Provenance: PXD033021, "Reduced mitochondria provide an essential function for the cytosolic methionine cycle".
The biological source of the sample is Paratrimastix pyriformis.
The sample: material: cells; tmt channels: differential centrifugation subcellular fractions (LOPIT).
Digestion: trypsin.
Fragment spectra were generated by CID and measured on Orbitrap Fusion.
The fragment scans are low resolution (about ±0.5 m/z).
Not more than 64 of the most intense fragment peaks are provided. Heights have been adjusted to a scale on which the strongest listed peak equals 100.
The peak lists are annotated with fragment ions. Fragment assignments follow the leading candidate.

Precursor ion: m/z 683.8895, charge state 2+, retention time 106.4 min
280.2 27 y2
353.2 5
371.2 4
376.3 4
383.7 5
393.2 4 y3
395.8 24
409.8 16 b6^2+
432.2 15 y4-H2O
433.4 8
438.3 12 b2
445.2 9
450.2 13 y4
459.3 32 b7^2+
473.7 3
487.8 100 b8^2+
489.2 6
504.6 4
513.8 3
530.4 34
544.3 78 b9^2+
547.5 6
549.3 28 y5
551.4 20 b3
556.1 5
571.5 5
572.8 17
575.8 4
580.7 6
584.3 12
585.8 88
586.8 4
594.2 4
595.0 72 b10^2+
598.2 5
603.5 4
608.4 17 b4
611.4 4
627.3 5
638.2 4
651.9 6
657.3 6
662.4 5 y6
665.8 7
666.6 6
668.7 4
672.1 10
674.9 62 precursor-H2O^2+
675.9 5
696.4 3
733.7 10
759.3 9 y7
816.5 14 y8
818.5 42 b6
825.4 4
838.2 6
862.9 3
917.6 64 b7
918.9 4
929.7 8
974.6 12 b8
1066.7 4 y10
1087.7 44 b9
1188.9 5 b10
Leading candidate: [TMT6plex]-AHLGPIVGLTC[Carbamidomethyl] [0.99]
Precursor mass error: +0.2 ppm
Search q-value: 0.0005
Organism: Paratrimastix pyriformis
Neutral mass: 1365.764 Da
Peptide ends: one end was not made by the enzyme